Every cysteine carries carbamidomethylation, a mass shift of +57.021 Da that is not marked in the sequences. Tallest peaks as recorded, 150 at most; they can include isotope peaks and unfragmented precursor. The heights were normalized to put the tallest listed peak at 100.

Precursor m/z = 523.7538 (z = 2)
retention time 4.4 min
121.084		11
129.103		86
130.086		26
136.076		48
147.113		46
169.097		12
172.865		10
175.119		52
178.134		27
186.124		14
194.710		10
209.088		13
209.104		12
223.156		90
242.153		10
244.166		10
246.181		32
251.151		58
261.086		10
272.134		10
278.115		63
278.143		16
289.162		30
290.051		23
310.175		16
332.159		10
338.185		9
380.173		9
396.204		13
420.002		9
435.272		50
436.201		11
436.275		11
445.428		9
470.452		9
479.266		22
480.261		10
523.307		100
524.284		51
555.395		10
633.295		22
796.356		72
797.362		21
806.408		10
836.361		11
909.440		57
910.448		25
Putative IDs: {"HLYQSENR": 0.98}
Modifications: none
Chemical formula: C44H67N15O15
Calculated monoisotopic mass: 1045.4941 Da
Mass error: -1.0 ppm
Cleavages seen: 5 of 7
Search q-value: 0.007
Identified fragments: imm Y (136.076) | y1 (175.119) | a2 (223.156) | b2 (251.151) | y2-NH3 (272.134) | y2 (289.162) | b3-H2O (396.204) | y5 (633.295) | y6 (796.356) | y6 M+1 (797.362) | y7 (909.440) | y7 M+1 (910.448)

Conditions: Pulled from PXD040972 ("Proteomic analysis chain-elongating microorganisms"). Cell pellets lysed by bead beating in TEAB/NaDOC/B-PER, TCA precipitation, reduction, alkylation, trypsin digestion, HLB SPE; nanoLC C18 (EASY-nLC 1200) with Q Exactive Plus Orbitrap, DDA top 10, label-free quantification. Sample details: organism: Clostridium kluyveri-dominated enrichment culture; material: cell pellet; medium: mineral medium. Protein cleavage by trypsin. Ions fragmented via HCD.